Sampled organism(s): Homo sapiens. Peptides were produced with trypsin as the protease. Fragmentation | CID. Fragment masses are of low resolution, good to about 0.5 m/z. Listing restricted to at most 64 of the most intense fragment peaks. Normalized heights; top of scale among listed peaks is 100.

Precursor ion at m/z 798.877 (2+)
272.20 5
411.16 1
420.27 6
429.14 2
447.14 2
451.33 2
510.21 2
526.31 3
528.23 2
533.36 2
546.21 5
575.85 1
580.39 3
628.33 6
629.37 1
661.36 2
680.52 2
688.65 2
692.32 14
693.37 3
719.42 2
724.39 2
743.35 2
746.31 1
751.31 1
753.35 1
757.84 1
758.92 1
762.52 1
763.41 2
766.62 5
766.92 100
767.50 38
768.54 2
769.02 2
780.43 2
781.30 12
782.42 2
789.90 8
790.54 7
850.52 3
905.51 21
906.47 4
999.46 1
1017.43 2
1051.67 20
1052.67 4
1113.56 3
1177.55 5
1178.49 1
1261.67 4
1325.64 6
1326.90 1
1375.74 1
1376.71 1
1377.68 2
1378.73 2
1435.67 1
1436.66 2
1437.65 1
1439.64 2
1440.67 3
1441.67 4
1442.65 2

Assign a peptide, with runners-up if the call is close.
- (+304.21)-DIQEDSGM(+15.99)EPR, 0.99

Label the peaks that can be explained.
y2+ = 272.20; b1+ = 420.27; y10-H2O++ = 580.39; y6+ = 692.32; y6+ isotope = 693.37; p-H2O++ = 789.90; b4+ = 790.54; b5+ = 905.51; b5+ isotope = 906.47; y10+ = 1177.55; b9+ = 1325.64

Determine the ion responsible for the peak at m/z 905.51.
The annotation at m/z 905.51 is b5+, which stands for the first 5 residues (DIQED), charge 1+.

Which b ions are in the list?
b1, b4, b5 and b9.

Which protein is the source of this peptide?
CAAX prenyl protease 1 homolog (ZMPSTE24, O75844), residues 293 to 303.

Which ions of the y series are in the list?
y2, y6 and y10.